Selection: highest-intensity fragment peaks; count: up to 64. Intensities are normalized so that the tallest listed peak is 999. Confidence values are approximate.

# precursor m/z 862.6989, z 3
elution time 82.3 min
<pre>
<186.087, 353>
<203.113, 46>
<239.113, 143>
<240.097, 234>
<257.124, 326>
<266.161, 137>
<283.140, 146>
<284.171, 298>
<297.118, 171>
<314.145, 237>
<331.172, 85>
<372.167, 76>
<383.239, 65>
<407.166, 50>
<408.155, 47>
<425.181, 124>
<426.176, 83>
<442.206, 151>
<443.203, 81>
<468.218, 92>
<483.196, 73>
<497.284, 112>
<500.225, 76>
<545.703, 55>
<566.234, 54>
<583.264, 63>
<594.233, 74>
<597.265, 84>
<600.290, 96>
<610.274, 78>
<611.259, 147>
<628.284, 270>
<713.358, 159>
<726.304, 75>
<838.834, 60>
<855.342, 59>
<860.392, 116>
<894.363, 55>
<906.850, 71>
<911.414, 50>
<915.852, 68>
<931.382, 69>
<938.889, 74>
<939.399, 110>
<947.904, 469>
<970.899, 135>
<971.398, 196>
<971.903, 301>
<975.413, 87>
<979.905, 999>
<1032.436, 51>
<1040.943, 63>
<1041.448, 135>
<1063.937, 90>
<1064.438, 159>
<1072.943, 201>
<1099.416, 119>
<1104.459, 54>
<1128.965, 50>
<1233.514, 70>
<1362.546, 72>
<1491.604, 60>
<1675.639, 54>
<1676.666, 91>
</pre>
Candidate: GQQQWPGQGQEEEEDM[Oxidation]SENVHK (prob. 99%)
Calculated mass: 2585.0725 Da; Mass error: +0.9 ppm; Intensity explained: 76%; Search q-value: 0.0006; Order taken from the database: G1-Q2, G7-Q8, G9-E11, S17-E18, H21-K22
Peak identities:
  186.087 b2
  257.124 internal QQ
  266.161 y2-H2O
  283.140 internal PGQ
  284.171 y2
  297.118 b3-NH3
  314.145 b3
  383.239 y3
  425.181 b4-NH3
  442.206 b4
  443.203 internal QQW
  468.218 internal PGQGQ
  497.284 y4
  597.265 internal PGQGQE
  600.290 a5
  610.274 b5-H2O
  611.259 b5-NH3
  628.284 b5
  713.358 y6
  838.834 y14++
  860.392 y7
  931.382 y16++
  947.904 y17-CH4SO++
  970.899 y17-H2O++
  971.398 y17-NH3++
  971.903 y17-NH3++ M+1
  975.413 y8
  979.905 y17++
  1040.943 y18-CH4SO++
  1041.448 y18-CH4SO++ M+1
  1063.937 y18-H2O++
  1064.438 y18-NH3++
  1072.943 y18++
  1104.459 y9
  1233.514 y10
  1362.546 y11
  1676.666 y14

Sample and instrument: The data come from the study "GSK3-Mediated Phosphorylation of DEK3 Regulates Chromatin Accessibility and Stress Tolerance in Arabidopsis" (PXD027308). Source species: Arabidopsis thaliana. The proteins underwent trypsin digestion. Acquired on Q Exactive with HCD.